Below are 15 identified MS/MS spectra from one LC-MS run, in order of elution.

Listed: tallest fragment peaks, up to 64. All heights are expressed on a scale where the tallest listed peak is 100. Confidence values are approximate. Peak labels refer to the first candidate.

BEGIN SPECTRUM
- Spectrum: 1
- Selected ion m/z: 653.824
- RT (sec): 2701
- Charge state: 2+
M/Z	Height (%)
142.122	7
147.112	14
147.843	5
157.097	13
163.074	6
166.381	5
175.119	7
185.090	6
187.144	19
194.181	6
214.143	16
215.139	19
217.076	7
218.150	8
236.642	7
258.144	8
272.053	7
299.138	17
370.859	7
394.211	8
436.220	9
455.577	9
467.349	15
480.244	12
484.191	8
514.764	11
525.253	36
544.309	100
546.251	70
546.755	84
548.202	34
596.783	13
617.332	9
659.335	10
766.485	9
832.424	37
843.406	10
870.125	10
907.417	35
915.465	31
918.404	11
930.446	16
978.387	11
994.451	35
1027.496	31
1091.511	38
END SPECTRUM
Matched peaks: 147.112 = y_1 | 218.150 = y_2 | 544.309 = y_5 | 659.335 = y_6 | 907.417 = y_8 | 994.451 = y_9 | 1091.511 = y_10 | 546.251 = y_10++ | 596.783 = y_11++ | 215.139 = b_2 | 930.446 = y_9-CH4SO | 187.144 = a_2 | 157.097 = int PS-CO | 185.090 = int PS | 548.202 = int PSTM[Oxidation]D | 546.755 = y_10++ M+1
Leading candidate: ITPSTM[Oxidation]DPTQAK as its M+1 isotope
Estimated probability: 0.99

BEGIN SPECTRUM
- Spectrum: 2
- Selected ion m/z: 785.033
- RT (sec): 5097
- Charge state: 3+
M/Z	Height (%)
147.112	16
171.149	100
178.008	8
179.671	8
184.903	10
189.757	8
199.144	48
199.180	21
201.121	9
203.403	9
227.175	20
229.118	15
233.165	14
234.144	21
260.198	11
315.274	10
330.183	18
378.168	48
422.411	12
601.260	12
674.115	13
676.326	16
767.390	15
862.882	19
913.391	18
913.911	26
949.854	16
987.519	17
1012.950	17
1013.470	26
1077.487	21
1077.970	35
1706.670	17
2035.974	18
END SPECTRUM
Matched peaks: 147.112 = y_1 | 234.144 = y_2 | 862.882 = y_13++ | 1012.950 = y_16++ | 1077.487 = y_17++ | 199.144 = b_2 | 171.149 = a_2
Leading candidate: VVEAQTYC[Carbamidomethyl]FNEDRTELYSK as its M+1 isotope
Estimated probability: 0.90

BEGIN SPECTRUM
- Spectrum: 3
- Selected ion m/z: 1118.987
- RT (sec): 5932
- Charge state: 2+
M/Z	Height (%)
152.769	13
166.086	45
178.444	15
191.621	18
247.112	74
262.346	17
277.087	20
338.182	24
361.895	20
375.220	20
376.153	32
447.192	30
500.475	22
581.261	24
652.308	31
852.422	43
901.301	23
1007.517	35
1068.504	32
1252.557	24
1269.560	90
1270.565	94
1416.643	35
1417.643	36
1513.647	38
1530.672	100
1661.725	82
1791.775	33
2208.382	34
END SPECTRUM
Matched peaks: 338.182 = y_2 | 581.261 = y_4 | 652.308 = y_5 | 852.422 = y_7 | 1068.504 = y_9 | 1269.560 = y_11 | 1416.643 = y_12 | 1530.672 = y_13 | 1661.725 = y_14 | 247.112 = b_2 | 376.153 = b_3 | 447.192 = b_4 | 1252.557 = y_11-NH3 | 1513.647 = y_13-NH3 | 277.087 = int M[Oxidation]E | 1270.565 = y_11 M+1 | 1417.643 = y_12 M+1
Leading candidate: VM[Oxidation]EAQMNFNSSESLANEYR as its M+1 isotope
Estimated probability: 0.99

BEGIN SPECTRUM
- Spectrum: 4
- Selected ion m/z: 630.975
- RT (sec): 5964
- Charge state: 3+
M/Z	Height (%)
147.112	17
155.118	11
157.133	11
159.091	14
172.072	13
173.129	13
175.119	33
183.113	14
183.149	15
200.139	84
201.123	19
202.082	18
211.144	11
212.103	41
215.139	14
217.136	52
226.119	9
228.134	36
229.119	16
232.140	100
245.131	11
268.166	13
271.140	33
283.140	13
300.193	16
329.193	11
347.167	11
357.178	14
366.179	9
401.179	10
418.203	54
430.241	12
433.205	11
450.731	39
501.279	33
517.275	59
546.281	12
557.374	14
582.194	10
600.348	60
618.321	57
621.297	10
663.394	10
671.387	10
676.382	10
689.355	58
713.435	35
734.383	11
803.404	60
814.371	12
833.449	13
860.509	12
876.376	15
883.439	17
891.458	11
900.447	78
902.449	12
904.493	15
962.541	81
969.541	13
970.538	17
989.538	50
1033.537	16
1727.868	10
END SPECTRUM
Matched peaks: 175.119 = y_1 | 232.140 = y_2 | 347.167 = y_3 | 418.203 = y_4 | 517.275 = y_5 | 618.321 = y_6 | 689.355 = y_7 | 803.404 = y_8 | 900.447 = y_9 | 450.731 = y_9++ | 245.131 = b_2 | 876.376 = b_8 | 401.179 = y_4-NH3 | 883.439 = y_9-NH3 | 814.371 = y_16-NH3++ | 217.136 = a_2 | 173.129 = int LS-CO | 183.113 = int LS-H2O | 183.149 = int LP-CO | 201.123 = int LS | 202.082 = int SN | 211.144 = int LP | 212.103 = int PN | 229.119 = int VE | 283.140 = int PNA
Leading candidate: MLSNVESDLPNATVADGR as its M+2 isotope
Estimated probability: 0.99

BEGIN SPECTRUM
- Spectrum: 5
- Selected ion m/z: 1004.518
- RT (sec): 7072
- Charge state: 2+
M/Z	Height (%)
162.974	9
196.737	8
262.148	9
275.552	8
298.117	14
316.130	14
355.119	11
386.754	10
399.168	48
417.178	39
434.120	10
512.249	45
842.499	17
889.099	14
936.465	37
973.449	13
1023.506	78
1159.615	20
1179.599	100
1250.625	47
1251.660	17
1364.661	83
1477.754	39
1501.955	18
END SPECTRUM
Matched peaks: 262.148 = y_2 | 936.465 = y_10 | 1023.506 = y_11 | 512.249 = y_11++ | 1179.599 = y_13 | 1250.625 = y_14 | 1364.661 = y_15 | 1477.754 = y_16 | 316.130 = b_2 | 417.178 = b_3 | 298.117 = b_2-H2O | 399.168 = b_3-H2O
Leading candidate: EWTIINAGVSGSTTASGLSR as its M+1 isotope
Estimated probability: 0.90

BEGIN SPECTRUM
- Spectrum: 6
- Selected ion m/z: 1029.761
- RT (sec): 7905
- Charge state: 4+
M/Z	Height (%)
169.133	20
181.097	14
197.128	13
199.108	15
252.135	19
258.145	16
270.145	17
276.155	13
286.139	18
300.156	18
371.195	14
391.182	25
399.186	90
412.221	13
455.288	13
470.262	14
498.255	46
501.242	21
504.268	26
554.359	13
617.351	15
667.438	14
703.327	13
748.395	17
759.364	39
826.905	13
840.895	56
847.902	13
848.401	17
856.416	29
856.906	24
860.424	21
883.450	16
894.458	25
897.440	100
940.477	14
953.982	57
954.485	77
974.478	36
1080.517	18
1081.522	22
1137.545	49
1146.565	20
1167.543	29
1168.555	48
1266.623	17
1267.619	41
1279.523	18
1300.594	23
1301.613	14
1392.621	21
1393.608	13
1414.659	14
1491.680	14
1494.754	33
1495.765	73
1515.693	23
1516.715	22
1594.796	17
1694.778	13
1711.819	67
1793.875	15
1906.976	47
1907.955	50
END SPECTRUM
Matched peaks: 276.155 = y_2 | 391.182 = y_3 | 504.268 = y_4 | 617.351 = y_5 | 860.424 = y_7 | 974.478 = y_8 | 1137.545 = y_9 | 1300.594 = y_10 | 1414.659 = y_11 | 1515.693 = y_12 | 1711.819 = y_14 | 856.416 = y_14++ | 759.364 = b_13++ | 840.895 = b_14++ | 1793.875 = b_15 | 897.440 = b_15++ | 1906.976 = b_16 | 953.982 = b_16++ | 258.145 = y_2-H2O | 1694.778 = y_14-NH3 | 847.902 = y_14-NH3++ | 252.135 = int PTA-H2O | 270.145 = int PTA | 300.156 = int LEG | 399.186 = int PTAE | 412.221 = int PVTN | 470.262 = int NEIL | 498.255 = int PTAEV | 848.401 = y_14-NH3++ M+1 | 954.485 = b_16++ M+1
Leading candidate: FKEDVFHLEGSDLYLIPTAEVPVTNYYNNEILDEK as its M+1 isotope
Estimated probability: 0.90

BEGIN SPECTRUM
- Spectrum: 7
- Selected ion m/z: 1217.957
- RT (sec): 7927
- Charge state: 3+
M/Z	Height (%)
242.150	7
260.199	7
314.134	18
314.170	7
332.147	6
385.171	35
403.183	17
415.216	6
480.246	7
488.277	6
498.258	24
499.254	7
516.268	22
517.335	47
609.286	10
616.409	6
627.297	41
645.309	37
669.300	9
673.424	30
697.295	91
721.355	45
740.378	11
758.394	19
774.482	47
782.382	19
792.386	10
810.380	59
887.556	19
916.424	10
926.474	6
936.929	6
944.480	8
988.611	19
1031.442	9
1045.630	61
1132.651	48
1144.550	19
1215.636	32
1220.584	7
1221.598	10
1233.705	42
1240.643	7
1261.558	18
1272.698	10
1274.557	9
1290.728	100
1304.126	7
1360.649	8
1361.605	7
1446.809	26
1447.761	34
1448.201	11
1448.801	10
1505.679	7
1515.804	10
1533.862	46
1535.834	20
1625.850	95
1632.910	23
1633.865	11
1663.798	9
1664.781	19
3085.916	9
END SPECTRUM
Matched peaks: 260.199 = y_2 | 517.335 = y_5 | 616.409 = y_6 | 673.424 = y_7 | 774.482 = y_8 | 887.556 = y_9 | 988.611 = y_10 | 1045.630 = y_11 | 1132.651 = y_12 | 1233.705 = y_13 | 1290.728 = y_14 | 1446.809 = y_16 | 1533.862 = y_17 | 1632.910 = y_18 | 332.147 = b_3 | 403.183 = b_4 | 516.268 = b_5 | 645.309 = b_6 | 758.394 = b_7 | 944.480 = b_8 | 1272.698 = y_14-H2O | 314.134 = b_3-H2O | 385.171 = b_4-H2O | 498.258 = b_5-H2O | 627.297 = b_6-H2O | 740.378 = b_7-H2O | 926.474 = b_8-H2O | 314.170 = int ALE
Leading candidate: ETTALEIWNDTDGKVDMVVSGVGTSGTITGVGTVLK as its M+1 isotope
Estimated probability: 0.98

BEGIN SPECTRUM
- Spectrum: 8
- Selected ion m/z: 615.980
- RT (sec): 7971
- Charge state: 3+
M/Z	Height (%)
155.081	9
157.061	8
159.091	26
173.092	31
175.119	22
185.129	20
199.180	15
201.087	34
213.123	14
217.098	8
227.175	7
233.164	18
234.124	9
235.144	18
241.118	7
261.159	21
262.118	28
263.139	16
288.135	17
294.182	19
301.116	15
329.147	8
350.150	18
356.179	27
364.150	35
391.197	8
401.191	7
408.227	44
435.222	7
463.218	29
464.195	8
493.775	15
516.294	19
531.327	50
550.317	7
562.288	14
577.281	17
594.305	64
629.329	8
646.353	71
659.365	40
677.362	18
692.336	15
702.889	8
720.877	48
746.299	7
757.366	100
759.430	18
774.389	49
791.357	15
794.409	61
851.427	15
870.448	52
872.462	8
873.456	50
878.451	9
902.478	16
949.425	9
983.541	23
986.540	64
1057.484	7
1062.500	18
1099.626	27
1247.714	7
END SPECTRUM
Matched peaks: 294.182 = y_2 | 408.227 = y_3 | 594.305 = y_4 | 757.366 = y_5 | 870.448 = y_6 | 983.541 = y_7 | 201.087 = b_2 | 364.150 = b_3 | 463.218 = b_4 | 562.288 = b_5 | 791.357 = b_7 | 391.197 = y_3-NH3 | 577.281 = y_4-NH3 | 878.451 = y_14-H2O++ | 173.092 = a_2 | 435.222 = a_4 | 301.116 = int NDA | 329.147 = int VND | 464.195 = int YWN | 159.091 = W immonium
Leading candidate: AEYVVNDALLYWNFK as its M+1 isotope
Estimated probability: 0.99

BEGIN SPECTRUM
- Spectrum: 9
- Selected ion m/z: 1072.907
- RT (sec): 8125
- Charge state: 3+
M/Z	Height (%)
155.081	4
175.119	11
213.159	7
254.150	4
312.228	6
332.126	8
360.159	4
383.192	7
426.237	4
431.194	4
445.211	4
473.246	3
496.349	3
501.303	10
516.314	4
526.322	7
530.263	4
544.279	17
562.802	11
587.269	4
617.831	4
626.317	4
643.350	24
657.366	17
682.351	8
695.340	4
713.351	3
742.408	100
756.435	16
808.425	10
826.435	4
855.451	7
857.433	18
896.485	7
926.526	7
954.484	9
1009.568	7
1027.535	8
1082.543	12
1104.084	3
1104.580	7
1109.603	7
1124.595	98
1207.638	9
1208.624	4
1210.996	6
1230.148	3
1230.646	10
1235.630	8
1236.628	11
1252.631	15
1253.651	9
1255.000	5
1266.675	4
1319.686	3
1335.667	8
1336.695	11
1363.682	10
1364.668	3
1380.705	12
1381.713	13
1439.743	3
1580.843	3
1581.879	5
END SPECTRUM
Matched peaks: 175.119 = y_1 | 516.314 = y_4 | 742.408 = y_6 | 857.433 = y_7 | 1027.535 = y_9 | 1124.595 = y_10 | 562.802 = y_10++ | 1252.631 = y_11 | 1380.705 = y_12 | 1580.843 = y_14 | 826.435 = y_15++ | 1230.148 = y_23++ | 213.159 = b_2 | 312.228 = b_3 | 643.350 = b_6 | 756.435 = b_7 | 1009.568 = b_10 | 1235.630 = y_11-NH3 | 617.831 = y_11-H2O++ | 1363.682 = y_12-NH3 | 682.351 = y_12-NH3++ | 155.081 = int PG | 254.150 = int PGV | 332.126 = int MEA | 360.159 = int VME | 383.192 = int PGID | 426.237 = int PLSQ | 431.194 = int VMEA | 445.211 = int MEAL | 626.317 = int PLSQEA | 1230.646 = y_23++ M+1 | 1236.628 = y_11-NH3 M+1 | 1381.713 = y_12 M+1
Leading candidate: VLVMEALPGVPLSQEASLQQPGIDPEEVIR as its M+2 isotope
Estimated probability: 0.98

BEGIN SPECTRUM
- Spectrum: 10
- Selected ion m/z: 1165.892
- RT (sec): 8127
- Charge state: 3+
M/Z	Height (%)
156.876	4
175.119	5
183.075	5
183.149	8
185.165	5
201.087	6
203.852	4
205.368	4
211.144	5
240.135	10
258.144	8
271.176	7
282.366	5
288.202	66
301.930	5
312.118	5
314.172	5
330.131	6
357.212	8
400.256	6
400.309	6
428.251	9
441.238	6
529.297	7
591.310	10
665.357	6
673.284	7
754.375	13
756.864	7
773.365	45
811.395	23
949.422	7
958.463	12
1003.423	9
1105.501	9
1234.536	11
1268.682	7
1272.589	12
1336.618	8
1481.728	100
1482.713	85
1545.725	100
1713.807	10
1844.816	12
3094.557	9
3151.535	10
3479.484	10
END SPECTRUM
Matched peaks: 175.119 = y_1 | 288.202 = y_2 | 591.310 = y_5 | 754.375 = y_6 | 811.395 = y_7 | 958.463 = y_8 | 1105.501 = y_9 | 1234.536 = y_10 | 1545.725 = y_13 | 773.365 = y_13++ | 258.144 = b_3 | 357.212 = b_4 | 428.251 = b_5 | 529.297 = b_6 | 271.176 = y_2-NH3 | 1481.728 = y_13-CH4SO | 240.135 = b_3-H2O | 400.256 = a_5 | 183.075 = int EA-H2O | 183.149 = int PL-CO | 201.087 = int EA | 211.144 = int PL | 312.118 = int EAE-H2O | 314.172 = int IEA | 330.131 = int EAE
Leading candidate: GSIVATTAFEGNC[Carbamidomethyl]VIEAEVPLTEM[Oxidation]FGYSTDLR as its M+2 isotope
Estimated probability: 0.90

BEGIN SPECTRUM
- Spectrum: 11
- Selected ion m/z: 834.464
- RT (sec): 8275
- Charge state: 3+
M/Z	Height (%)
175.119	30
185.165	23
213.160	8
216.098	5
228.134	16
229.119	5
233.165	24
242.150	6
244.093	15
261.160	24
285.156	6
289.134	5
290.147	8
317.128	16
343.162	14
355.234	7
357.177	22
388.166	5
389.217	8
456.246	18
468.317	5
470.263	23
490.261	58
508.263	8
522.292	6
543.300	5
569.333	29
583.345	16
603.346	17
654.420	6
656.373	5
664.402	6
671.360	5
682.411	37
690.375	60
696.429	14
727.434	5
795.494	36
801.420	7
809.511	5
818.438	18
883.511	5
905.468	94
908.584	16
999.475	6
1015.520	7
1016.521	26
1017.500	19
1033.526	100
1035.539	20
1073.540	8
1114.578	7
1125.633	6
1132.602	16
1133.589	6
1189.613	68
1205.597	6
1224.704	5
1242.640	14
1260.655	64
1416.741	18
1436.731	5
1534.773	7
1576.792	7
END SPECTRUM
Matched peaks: 175.119 = y_1 | 290.147 = y_2 | 389.217 = y_3 | 490.261 = y_4 | 603.346 = y_5 | 690.375 = y_6 | 818.438 = y_7 | 905.468 = y_8 | 1033.526 = y_9 | 1132.602 = y_10 | 1189.613 = y_11 | 1260.655 = y_12 | 1416.741 = y_14 | 213.160 = b_2 | 1015.520 = y_9-H2O | 508.263 = y_9-H2O++ | 1114.578 = y_10-H2O | 1242.640 = y_12-H2O | 671.360 = y_13-H2O++ | 185.165 = a_2 | 216.098 = int QS | 228.134 = int VQ | 229.119 = int LD | 285.156 = int GVQ | 317.128 = int C[Carbamidomethyl]GV | 388.166 = int C[Carbamidomethyl]GVA | 1016.521 = y_9-H2O M+1
Leading candidate: VLDSAILVLC[Carbamidomethyl]GVAGVQSQSITVDR as its M+1 isotope
Estimated probability: 0.90

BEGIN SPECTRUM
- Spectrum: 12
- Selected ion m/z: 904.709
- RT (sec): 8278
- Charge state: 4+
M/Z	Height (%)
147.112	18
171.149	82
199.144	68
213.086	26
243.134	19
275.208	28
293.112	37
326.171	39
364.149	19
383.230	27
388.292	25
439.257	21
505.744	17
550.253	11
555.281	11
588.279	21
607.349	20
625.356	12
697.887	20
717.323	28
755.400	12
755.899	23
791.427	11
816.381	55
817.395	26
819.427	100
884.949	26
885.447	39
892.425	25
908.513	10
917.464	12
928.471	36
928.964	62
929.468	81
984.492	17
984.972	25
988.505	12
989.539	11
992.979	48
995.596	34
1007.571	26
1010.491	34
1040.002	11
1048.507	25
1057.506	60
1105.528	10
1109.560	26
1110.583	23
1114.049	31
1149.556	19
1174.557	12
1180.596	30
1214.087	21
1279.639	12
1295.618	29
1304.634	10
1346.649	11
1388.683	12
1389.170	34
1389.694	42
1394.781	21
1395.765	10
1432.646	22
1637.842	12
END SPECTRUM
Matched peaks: 147.112 = y_1 | 275.208 = y_2 | 388.292 = y_3 | 995.596 = y_8 | 1394.781 = y_12 | 697.887 = y_12++ | 755.400 = y_13++ | 1637.842 = y_15 | 819.427 = y_15++ | 884.949 = y_16++ | 928.471 = y_17++ | 992.979 = y_18++ | 1057.506 = y_19++ | 1114.049 = y_20++ | 1149.556 = y_21++ | 1214.087 = y_22++ | 1295.618 = y_23++ | 1388.683 = y_25++ | 199.144 = b_2 | 1048.507 = y_19-H2O++ | 1105.528 = y_20-NH3++ | 383.230 = b_4-H2O | 908.513 = b_9-H2O | 1007.571 = b_10-H2O | 171.149 = a_2 | 213.086 = int PD | 243.134 = int IE | 293.112 = int YE | 326.171 = int PDL | 364.149 = int YEA | 439.257 = int PDLL | 625.356 = int PDLLSV | 755.899 = y_13++ M+1 | 885.447 = y_16++ M+1 | 928.964 = y_17++ M+1 | 929.468 = y_17++ M+2
Leading candidate: VVTTPDLLSVYEAIEESMGADNGLDHEVEILKK as its M+1 isotope
Estimated probability: 0.99

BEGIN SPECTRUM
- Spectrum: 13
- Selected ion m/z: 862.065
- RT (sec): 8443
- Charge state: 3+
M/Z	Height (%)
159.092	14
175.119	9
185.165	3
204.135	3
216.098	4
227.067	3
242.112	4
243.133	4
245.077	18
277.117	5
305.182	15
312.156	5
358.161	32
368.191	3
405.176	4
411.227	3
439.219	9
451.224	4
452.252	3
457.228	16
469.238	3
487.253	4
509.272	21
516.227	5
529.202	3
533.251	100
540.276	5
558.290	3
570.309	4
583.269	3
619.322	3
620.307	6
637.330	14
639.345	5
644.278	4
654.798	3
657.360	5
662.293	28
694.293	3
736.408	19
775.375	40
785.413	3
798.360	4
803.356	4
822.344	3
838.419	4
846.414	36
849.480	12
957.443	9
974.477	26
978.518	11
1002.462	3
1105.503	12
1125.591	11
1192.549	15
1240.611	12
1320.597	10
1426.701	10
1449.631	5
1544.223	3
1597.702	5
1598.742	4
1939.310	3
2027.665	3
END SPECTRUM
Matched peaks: 175.119 = y_1 | 533.251 = y_4 | 662.293 = y_5 | 775.375 = y_6 | 846.414 = y_7 | 974.477 = y_8 | 1105.503 = y_9 | 1192.549 = y_10 | 1320.597 = y_11 | 1449.631 = y_12 | 245.077 = b_2 | 358.161 = b_3 | 457.228 = b_4 | 570.309 = b_5 | 785.413 = b_8 | 516.227 = y_4-NH3 | 644.278 = y_5-H2O | 957.443 = y_8-NH3 | 227.067 = b_2-H2O | 439.219 = b_4-H2O | 216.098 = int QS | 243.133 = int LE | 277.117 = int FE | 405.176 = int FEQ | 411.227 = int ALEP
Leading candidate: EDIVLSGAMAFEQSMQALEPTC[Carbamidomethyl]R as its M+1 isotope
Estimated probability: 0.95

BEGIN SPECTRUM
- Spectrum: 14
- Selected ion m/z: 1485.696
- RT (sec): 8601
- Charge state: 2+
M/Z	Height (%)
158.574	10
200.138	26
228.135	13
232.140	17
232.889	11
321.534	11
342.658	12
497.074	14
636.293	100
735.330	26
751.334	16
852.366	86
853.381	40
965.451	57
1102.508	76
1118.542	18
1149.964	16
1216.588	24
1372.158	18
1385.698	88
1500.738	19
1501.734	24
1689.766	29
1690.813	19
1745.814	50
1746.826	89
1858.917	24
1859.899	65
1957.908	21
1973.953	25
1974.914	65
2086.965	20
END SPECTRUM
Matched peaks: 232.140 = y_2 | 636.293 = y_5 | 852.366 = y_7 | 965.451 = y_8 | 1102.508 = y_9 | 1385.698 = y_12 | 1500.738 = y_13 | 1745.814 = y_16 | 1858.917 = y_17 | 228.135 = b_2 | 735.330 = b_7 | 200.138 = a_2 | 1501.734 = y_13 M+1 | 1746.826 = y_16 M+1
Leading candidate: NITDYGAFIDLGGMDGLLHITDMSWGR as its M+2 isotope
Estimated probability: 0.90

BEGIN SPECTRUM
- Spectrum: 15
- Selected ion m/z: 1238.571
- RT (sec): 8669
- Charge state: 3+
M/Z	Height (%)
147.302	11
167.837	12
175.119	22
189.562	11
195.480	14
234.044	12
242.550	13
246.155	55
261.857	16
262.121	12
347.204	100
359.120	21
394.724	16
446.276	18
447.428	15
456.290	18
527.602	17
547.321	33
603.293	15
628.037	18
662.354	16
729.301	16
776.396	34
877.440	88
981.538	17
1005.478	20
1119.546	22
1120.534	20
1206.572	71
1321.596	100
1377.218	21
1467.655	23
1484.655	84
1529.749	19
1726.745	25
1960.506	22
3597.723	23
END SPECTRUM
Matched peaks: 175.119 = y_1 | 246.155 = y_2 | 347.204 = y_3 | 446.276 = y_4 | 547.321 = y_5 | 662.354 = y_6 | 776.396 = y_7 | 877.440 = y_8 | 1005.478 = y_9 | 1119.546 = y_10 | 1206.572 = y_11 | 1321.596 = y_12 | 1484.655 = y_13 | 1726.745 = y_15 | 1467.655 = y_13-NH3 | 262.121 = int NF | 359.120 = int DDGA
Leading candidate: YDDGALTAEMGLFLINFNNQYDSNQTNDTVTAR as its M+2 isotope
Estimated probability: 0.85
Other contenders: anything else, 0.15

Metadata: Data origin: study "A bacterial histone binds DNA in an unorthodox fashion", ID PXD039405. Conditions of this sample: organism: Bdellovibrio bacteriovorus; material: cells; extract: whole cell extract; method: Q Exactive, HCD, 120 min gradient. Digestion was done with trypsin. MS/MS fragmentation: HCD.